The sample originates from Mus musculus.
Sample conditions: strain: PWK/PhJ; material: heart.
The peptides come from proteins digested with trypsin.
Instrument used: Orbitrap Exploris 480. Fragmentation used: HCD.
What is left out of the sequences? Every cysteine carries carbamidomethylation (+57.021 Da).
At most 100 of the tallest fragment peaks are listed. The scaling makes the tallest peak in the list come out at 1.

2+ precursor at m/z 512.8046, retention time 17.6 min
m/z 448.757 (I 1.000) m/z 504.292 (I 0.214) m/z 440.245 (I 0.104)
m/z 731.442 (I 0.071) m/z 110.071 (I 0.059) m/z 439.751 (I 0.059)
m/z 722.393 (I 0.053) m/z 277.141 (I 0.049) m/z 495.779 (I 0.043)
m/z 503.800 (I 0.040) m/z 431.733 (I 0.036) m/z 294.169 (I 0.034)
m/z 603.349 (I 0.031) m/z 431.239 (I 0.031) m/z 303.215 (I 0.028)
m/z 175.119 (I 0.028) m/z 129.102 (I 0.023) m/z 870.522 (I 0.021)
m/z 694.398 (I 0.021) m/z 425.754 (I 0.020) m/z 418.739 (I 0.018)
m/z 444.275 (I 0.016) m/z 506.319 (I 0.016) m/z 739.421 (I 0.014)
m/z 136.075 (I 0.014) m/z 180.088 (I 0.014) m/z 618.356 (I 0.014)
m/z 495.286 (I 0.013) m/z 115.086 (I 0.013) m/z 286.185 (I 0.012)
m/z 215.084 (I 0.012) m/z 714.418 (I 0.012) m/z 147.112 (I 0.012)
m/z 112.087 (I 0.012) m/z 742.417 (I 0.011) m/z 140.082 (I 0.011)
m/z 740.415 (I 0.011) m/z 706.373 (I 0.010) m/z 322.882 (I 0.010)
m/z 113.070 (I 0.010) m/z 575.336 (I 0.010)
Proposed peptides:
1) HRLVSERK (firm)
Mods: none; Molecular formula: C43H77N17O12; Precursor error: +0.9 ppm; Bond coverage: 6 of 7; Stretches of unproven order: S5-E6
Fragment ions:
H immonium: 110.071
R-NH3 immonium: 112.087
y(1)-H2O: 129.102
y(1): 147.112
b(2)-NH3: 277.141
y(2)-NH3: 286.185
b(2): 294.169
y(2): 303.215
b(7)-NH3²⁺: 431.239
b(7)²⁺: 439.751
y(7)²⁺: 444.275
p-H2O²⁺: 503.800
p-NH3²⁺: 504.292
b(4): 506.319
b(5)-H2O: 575.336
y(5): 618.356
a(6): 694.398
y(6)-NH3: 714.418
b(6): 722.393
y(6): 731.442
y(7)-NH3: 870.522